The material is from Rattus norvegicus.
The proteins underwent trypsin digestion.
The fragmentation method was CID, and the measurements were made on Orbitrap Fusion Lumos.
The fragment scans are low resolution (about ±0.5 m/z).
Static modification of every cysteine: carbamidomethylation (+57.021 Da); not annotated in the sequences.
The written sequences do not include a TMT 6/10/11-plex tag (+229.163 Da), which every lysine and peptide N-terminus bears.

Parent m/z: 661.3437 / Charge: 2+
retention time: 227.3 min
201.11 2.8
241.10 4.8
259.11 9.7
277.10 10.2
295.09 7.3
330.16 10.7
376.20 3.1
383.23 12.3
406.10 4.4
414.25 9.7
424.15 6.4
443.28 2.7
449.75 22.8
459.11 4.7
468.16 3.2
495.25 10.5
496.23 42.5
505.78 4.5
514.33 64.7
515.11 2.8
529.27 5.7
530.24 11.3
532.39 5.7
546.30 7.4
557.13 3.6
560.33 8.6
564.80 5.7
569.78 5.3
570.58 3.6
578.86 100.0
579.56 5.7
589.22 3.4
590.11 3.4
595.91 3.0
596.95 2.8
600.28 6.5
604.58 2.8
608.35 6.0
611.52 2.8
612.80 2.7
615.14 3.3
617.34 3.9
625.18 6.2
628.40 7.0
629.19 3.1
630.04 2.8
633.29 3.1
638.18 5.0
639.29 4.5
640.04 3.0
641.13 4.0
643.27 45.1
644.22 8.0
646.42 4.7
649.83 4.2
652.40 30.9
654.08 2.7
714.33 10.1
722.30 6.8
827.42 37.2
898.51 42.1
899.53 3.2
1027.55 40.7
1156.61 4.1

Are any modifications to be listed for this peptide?
No.

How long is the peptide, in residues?
Its length is 10 residues.

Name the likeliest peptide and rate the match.
ADIANLAEEF
How sure: confident, 99%

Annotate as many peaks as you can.
277.10 [y2-18], 295.09 [y2], 406.10 [y3-18], 424.15 [y3], 495.25 [y4], 529.27 [b3], 600.28 [b4], 608.35 [y5], 652.40 [p-18^2], 714.33 [b5], 722.30 [y6], 827.42 [b6], 898.51 [b7], 899.53 [b7 M+1], 1027.55 [b8], 1156.61 [b9]

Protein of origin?
Aconitate hydratase, mitochondrial (Aco2, Q9ER34), residues 313 to 322.

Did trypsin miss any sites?
No, none.

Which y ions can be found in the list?
y2, y3, y4, y5 and y6.